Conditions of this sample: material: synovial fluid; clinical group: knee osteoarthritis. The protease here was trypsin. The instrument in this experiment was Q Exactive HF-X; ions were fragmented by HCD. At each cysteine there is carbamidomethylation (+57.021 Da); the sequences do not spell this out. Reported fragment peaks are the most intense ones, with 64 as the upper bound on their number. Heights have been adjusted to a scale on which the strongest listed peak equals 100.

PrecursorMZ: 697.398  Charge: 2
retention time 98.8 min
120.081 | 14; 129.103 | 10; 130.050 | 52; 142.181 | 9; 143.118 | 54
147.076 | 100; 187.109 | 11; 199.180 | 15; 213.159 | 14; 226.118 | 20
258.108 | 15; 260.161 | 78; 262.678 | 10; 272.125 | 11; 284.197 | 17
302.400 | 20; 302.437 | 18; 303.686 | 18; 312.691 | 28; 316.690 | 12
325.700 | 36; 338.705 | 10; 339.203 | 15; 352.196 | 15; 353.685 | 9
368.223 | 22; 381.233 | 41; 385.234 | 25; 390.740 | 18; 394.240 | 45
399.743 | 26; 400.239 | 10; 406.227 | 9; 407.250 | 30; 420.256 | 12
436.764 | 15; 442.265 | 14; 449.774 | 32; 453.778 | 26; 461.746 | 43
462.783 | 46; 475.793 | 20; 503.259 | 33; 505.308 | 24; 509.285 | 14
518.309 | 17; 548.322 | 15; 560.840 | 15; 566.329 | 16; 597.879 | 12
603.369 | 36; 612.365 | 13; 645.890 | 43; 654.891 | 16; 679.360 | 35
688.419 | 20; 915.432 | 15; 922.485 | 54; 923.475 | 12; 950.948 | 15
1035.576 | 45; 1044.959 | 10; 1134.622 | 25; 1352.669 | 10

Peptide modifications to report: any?
No, none to report.

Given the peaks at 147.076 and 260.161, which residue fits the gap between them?
Gap of 113.085 observed, consistent with residue mass 113.084 for leucine or isoleucine (L/I).

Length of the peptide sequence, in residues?
12 residues.

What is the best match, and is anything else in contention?
TIHLTMPQLVLQ
How sure: 0.99
Other contenders: none close

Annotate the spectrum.
y1 at 147.08, y2 at 260.16, b3 at 352.20, b5 at 566.33, b8 at 922.49, b8++ at 461.75, b9 at 1035.58, b10 at 1134.62, y1-NH3 at 130.05, b5-H2O at 548.32, b6-H2O at 679.36, b9-H2O++ at 509.29, internal PQL at 339.20

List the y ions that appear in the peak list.
y1 and y2.

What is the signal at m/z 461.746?
m/z 461.746 corresponds to b8++, i.e. the first 8 residues (TIHLTMPQ), charge 2+.

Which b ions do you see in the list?
b3, b5, b8, b9 and b10.